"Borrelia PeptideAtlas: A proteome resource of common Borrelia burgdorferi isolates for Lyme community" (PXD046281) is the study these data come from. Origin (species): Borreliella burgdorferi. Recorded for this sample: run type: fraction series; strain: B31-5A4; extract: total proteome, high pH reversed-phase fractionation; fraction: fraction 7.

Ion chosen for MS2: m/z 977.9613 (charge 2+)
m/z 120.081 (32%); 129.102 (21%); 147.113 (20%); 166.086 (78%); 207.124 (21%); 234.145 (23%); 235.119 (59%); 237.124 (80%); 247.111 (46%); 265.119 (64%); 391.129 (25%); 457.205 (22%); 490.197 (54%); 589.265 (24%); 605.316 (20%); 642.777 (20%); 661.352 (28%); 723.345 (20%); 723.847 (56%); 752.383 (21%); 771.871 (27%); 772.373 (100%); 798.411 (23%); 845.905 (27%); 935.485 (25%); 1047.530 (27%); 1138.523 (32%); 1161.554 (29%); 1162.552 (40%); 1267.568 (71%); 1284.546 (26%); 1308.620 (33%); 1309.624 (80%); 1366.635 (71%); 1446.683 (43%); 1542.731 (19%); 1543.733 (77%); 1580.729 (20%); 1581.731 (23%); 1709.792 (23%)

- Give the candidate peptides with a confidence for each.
  * VM[Oxidation]QDVVEEEQFEEISK: probable, 90%

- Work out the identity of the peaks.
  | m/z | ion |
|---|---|
| 120.081 | imm(F) |
| 129.102 | y1-H2O |
| 147.113 | y1 |
| 234.145 | y2 |
| 247.111 | b2 |
| 391.129 | int M[Oxidation]QD |
| 490.197 | b4 |
| 589.265 | b5 |
| 605.316 | y5 |
| 752.383 | y6 |
| 1138.523 | y9 |
| 1267.568 | y10 |
| 1366.635 | y11 |
| 1580.729 | y13 |
| 1581.731 | y13 isotope |

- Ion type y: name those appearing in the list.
  y1, y2, y5, y6, y9, y10, y11 and y13.

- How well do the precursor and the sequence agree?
  The calculated value is m/z 977.9511, and the resulting error is +10.4 ppm.